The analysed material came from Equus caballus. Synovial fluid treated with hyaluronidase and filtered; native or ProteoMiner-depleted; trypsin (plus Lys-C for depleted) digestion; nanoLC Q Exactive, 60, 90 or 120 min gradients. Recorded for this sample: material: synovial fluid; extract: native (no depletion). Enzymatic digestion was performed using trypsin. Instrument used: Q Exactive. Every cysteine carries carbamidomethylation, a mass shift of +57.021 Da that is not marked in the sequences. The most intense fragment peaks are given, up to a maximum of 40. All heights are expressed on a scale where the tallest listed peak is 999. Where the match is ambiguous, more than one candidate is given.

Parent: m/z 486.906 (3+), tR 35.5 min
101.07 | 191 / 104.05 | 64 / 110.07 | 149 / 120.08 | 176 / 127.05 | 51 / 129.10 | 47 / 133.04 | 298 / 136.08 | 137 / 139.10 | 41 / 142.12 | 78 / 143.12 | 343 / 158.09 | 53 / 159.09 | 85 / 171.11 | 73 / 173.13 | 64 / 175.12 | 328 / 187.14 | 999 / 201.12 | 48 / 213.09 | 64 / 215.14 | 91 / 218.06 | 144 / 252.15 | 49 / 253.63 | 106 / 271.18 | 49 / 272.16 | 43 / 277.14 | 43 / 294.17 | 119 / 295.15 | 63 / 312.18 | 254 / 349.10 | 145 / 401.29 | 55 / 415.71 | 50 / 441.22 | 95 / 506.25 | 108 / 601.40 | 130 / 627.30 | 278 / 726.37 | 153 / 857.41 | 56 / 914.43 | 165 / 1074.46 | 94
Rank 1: TLGLCGMVWEHR (99%)
Explained intensity: 73%; Cleavages seen: 10 of 11; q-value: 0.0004; Protein: Complement factor B (CFB, A0A3Q2IDD2); Position in protein: 474-485; Protein's organism: Equus caballus; Neutral mass: 1457.696 Da
Peaks accounted for:
y1 175.12
y2 312.18
y3 441.22
y4 627.30
y5 726.37
y6 857.41
y7 914.43
y8 1074.46
b2 215.14
b3 272.16
y1-NH3 158.09
y2-H2O 294.17
y2-NH3 295.15
a2 187.14
int(LG-CO) 143.12
int(LG) 171.11
int(CG) 218.06
int(CGM) 349.10
imm. M 104.05
imm. H 110.07
imm. C(cam) 133.04
imm. W 159.09